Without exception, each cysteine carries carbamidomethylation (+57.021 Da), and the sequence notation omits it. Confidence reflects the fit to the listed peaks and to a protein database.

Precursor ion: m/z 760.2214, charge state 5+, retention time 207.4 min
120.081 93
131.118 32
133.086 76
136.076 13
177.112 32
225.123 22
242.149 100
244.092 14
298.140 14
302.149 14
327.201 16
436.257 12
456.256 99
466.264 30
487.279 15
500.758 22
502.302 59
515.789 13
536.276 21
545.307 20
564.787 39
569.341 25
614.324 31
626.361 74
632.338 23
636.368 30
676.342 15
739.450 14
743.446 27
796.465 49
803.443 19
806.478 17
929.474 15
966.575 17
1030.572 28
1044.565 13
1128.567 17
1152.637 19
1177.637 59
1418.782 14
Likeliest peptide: LQPPPPLPFGLGGFPPPPGVSPAEAAGVGEGLGLGLPSPR [90%]
PTMs: none
Chemical formula: C178H274N44O48
Calculated monoisotopic mass: 3796.0352 Da
Precursor mass error: +9.3 ppm
Share of listed intensity explained: 55%
Backbone bonds with an ion: 12 of 39
Taxon: Homo sapiens
Neutral mass: 3796.071 Da
Peak annotations: 242.149 is b2, 456.256 is y4, 120.081 is Imm-F, 626.361 is y6, 502.302 is int(PPPPL), 796.465 is y8, 743.446 is b7, 569.341 is y5, 225.123 is b2-NH3, 545.307 is int(PPPPGV), 1152.637 is y12, 966.575 is y10, 298.140 is int(PAE), 739.450 is y7, 244.092 is int(GEG), 1418.782 is b14, 302.149 is int(PFG), 1044.565 is y23 2+, 436.257 is b4

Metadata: The sample was sourced from Homo sapiens. Sample conditions: material: prostate tissue (FFPE radical prostatectomy); extract: whole cell protein extract, SAX fractionated; method: Super-SILAC spike-in reference, Q Exactive. Proteolytic enzyme: trypsin. Fragmentation type: HCD.